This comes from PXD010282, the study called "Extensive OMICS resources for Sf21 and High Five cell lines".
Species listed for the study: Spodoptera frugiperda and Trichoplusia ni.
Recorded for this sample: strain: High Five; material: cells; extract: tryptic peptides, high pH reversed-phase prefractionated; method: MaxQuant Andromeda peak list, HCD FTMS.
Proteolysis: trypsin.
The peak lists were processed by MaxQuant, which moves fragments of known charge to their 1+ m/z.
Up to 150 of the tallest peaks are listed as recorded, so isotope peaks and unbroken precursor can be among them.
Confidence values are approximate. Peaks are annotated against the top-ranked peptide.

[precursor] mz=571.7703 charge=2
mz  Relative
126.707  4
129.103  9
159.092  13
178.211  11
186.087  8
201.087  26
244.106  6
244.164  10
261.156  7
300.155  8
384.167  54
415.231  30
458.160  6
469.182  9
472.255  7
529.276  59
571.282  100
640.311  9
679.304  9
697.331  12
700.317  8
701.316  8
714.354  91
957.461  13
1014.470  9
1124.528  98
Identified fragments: y2 +NK 261.156, y4 +PG 415.231, y5 +G 472.255, y6 +G 529.276, y8 +GQ 714.354, y10 +GW 957.461, y11 +G 1014.470, b2 +QG 186.087, y1-H2O 129.103, y7-NH3 640.311, y8-NH3 697.331, b5-NH3 469.182, W immonium 159.092
Interpretation: QGGWGQGGPGNK (confidence 0.99)
Modified residues: none | Chemical formula: C48H71N17O16 | Monoisotopic mass: 1141.5265 Da | Mass error: -0.4 ppm | Intensity explained: 44% | Cleavages seen: 7 of 11 | Observed mass: 1141.526 Da